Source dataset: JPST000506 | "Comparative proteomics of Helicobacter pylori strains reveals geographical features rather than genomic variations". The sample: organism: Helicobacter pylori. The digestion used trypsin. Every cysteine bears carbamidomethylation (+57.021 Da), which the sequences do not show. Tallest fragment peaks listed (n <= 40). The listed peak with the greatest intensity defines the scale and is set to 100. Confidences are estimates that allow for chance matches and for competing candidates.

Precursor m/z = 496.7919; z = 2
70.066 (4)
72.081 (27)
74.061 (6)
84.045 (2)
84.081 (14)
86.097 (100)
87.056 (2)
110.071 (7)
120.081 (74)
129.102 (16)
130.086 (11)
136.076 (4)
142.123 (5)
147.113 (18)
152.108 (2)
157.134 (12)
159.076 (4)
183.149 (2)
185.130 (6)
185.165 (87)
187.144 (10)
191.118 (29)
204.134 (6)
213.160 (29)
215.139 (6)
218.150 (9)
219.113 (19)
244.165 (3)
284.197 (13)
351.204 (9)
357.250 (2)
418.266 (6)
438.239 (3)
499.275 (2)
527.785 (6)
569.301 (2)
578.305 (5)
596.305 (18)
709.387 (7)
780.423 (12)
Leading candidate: VIAITGSFGK
Conf.: very strong
Calculated monoisotopic mass: 991.5702 Da
Neutral mass: 991.569 Da
Residues whose order the peaks leave open: V1-I2, T5-G6
Peak identities:
imm V	72.081
imm T	74.061
imm K-NH3	84.081
imm L/I	86.097
imm F	120.081
y1-H2O	129.102
y1-NH3	130.086
y1	147.113
IA-CO internal	157.134
TG internal	159.076
IA internal	185.130
a2	185.165
IT-CO internal	187.144
y2	204.134
b2	213.160
IT internal	215.139
b3	284.197
y3	351.204
y4	438.239
y6	596.305
y7	709.387
y8	780.423